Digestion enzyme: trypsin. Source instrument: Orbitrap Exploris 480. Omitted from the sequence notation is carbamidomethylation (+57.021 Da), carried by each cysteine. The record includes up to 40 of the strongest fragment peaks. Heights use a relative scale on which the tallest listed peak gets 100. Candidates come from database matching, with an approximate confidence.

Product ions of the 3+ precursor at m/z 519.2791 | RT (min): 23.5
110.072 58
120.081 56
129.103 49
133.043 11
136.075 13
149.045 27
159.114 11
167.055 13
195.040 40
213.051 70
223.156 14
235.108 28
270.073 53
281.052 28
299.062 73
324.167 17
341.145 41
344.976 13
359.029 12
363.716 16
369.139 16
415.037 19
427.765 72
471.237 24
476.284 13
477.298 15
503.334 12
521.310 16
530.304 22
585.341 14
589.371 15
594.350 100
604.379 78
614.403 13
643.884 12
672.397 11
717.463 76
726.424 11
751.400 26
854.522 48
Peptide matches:
#1 DN[-17.0265]GVFSVHITSLRK - 75%
Peak labels: imm H 110.072, imm F 120.081, y1-18 129.103, b2-18 195.040, b2 213.051, int(FS) 235.108, b3 270.073, int(SVH) 324.167, a4 341.145, b4 369.139, y7^2 427.765, int(FSVH) 471.237, y8^2 477.298, y4 503.334, y10-18^2 585.341, y10^2 594.350, y5 604.379, y11^2 643.884, y12^2 672.397, y6 717.463, y7 854.522